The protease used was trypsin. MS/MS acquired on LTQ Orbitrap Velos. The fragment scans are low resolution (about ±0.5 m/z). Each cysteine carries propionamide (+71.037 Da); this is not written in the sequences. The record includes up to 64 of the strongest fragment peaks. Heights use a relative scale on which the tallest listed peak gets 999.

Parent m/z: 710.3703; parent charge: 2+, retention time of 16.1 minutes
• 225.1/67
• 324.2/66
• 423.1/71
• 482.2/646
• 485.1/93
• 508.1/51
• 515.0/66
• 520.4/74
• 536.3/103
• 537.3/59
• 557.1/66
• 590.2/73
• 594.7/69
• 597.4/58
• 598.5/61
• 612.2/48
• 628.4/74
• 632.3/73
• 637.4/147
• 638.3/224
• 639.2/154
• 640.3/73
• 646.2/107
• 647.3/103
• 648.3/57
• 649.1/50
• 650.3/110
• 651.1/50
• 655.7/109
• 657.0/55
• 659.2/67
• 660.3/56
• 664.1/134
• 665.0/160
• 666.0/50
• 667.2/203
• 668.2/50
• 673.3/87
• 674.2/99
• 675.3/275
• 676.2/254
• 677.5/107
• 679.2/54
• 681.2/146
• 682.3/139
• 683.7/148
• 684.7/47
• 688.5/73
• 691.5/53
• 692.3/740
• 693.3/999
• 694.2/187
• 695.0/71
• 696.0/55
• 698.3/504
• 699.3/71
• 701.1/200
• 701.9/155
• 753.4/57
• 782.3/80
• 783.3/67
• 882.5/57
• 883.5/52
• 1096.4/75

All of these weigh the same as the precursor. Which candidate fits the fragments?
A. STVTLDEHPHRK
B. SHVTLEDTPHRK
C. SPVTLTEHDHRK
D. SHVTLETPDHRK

The answer is B.

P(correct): 0.99
Explained peaks: y5+ (638.3), y6+ +D (753.4), y7+ +E (882.5), y10++ +VTL (598.5), b2+ +SH (225.1), b3+ +V (324.2), b7+ (782.3), b11++ (637.4), b6+ or y11++ (667.2), precursor-H2O++ (701.1)